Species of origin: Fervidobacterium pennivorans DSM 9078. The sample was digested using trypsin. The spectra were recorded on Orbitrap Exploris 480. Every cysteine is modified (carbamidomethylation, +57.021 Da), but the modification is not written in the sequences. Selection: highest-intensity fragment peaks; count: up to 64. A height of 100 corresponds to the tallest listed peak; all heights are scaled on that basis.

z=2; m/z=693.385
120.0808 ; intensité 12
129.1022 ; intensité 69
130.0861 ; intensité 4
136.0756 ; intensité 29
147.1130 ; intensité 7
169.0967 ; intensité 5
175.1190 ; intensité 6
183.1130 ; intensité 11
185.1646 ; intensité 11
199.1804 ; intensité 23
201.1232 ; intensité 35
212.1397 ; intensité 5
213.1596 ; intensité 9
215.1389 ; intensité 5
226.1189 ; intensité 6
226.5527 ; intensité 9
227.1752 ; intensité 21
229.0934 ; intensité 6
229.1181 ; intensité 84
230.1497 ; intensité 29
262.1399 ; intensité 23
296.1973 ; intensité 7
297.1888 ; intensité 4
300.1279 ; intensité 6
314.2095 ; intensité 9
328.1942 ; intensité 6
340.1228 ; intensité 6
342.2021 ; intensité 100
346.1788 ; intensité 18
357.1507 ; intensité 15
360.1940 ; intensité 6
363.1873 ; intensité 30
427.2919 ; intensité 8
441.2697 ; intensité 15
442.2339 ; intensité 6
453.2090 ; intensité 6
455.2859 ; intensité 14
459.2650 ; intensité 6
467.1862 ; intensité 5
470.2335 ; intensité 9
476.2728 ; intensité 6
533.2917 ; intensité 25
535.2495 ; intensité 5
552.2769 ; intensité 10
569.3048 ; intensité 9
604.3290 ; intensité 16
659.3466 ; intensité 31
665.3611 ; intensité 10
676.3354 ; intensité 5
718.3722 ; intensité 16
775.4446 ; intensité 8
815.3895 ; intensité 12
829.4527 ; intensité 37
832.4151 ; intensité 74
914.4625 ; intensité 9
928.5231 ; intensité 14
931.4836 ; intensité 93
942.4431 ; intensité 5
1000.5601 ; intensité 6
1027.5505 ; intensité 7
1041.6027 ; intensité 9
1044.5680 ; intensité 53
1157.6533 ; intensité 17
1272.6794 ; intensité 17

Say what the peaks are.
262.1399 -> y2 +KD | 363.1873 -> y3 +T | 476.2728 -> y4 +I | 533.2917 -> y5 +G | 604.3290 -> y6 +A | 718.3722 -> y7 +N | 832.4151 -> y8 +N | 931.4836 -> y9 +V | 1044.5680 -> y10 +L | 1157.6533 -> y11 +I | 1272.6794 -> y12 +D | 229.1181 -> b2 +ID | 342.2021 -> b3 +I | 455.2859 -> b4 +L | 815.3895 -> y8-NH3 | 914.4625 -> y9-NH3 | 1027.5505 -> y10-NH3 | 201.1232 -> a2 | 314.2095 -> a3 | 427.2919 -> a4 | 185.1646 -> internal LV-CO | 199.1804 -> internal IL-CO | 212.1397 -> internal TK-H2O | 213.1596 -> internal LV | 215.1389 -> internal IT | 227.1752 -> internal IL | 229.0934 -> internal NN | 230.1497 -> internal TK | 300.1279 -> internal NNA | 357.1507 -> internal NNAG | 441.2697 -> internal DILV

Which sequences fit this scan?
IDILVNNAGITKD (very strong)

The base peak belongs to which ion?
Ion b3 is the peak at m/z 342.2021: the first 3 residues (IDI), charge 1+.

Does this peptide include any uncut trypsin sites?
Yes; the enzyme missed 1, after K12.

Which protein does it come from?
Ketoreductase domain-containing protein (Ferpe_0886, H9UBV5), residues 77 to 89.